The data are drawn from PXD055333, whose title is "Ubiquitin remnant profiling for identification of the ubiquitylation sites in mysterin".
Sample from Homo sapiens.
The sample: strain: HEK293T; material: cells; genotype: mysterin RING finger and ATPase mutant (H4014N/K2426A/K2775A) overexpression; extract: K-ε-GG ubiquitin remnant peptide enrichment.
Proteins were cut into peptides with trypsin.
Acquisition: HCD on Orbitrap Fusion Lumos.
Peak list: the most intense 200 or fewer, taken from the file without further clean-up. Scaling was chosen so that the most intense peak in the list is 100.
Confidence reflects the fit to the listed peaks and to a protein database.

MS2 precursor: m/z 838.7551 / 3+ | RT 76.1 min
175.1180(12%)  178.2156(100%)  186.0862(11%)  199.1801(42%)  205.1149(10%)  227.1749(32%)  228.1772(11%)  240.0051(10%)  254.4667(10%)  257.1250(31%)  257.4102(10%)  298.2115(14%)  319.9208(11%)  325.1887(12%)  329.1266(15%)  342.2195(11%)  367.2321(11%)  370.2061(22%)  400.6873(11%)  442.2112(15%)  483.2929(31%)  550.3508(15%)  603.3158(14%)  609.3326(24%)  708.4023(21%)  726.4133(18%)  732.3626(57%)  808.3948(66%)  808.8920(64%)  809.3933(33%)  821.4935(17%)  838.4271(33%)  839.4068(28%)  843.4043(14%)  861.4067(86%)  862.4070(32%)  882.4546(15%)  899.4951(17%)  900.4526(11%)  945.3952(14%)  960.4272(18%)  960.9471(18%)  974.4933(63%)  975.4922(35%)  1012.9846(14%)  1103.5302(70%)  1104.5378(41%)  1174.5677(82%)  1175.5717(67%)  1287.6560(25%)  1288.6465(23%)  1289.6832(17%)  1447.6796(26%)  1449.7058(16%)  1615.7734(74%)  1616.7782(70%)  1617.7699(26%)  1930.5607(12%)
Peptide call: IIANALSSEPAC[Carbamidomethyl]LAEIEEDK[GG]AR
Confidence: confident, 99%
Modifications: carbamidomethylation on C12 and a diglycine remnant of ubiquitin on K20
Molecular formula: C105H176N30O39S
Calculated mass: 2513.2432 Da
Precursor mass error: +0.1 ppm
Share of listed intensity explained: 71%
Bond coverage: 13 of 21
Source protein: DNA-dependent protein kinase catalytic subunit (PRKDC, P78527)
Taxon: Homo sapiens
Precursor neutral mass: 2513.243 Da
Stretches of unproven order: N4-A5, L6-E9, P10-A11, D19-A21
Assigned peaks:
y1 175.1180
internal-AN 186.0862
a2 199.1801
b2 227.1749
b2 iso1 228.1772
internal-ANA 257.1250
b3 298.2115
internal-PAC[Carbamidomethyl] 329.1266
internal-IANA 370.2061
internal-PAC[Carbamidomethyl]L 442.2112
b5 483.2929
y4 603.3158
y5 732.3626
y13++ 808.3948
y13++ iso1 808.8920
y13++ iso2 809.3933
y6-H2O 843.4043
y6 861.4067
y6 iso1 862.4070
b9-NH3 882.4546
b9 899.4951
y7 974.4933
y7 iso1 975.4922
y8 1103.5302
y8 iso1 1104.5378
y9 1174.5677
y9 iso1 1175.5717
y10 1287.6560
y11 1447.6796
y13 1615.7734
y13 iso1 1616.7782
y13 iso2 1617.7699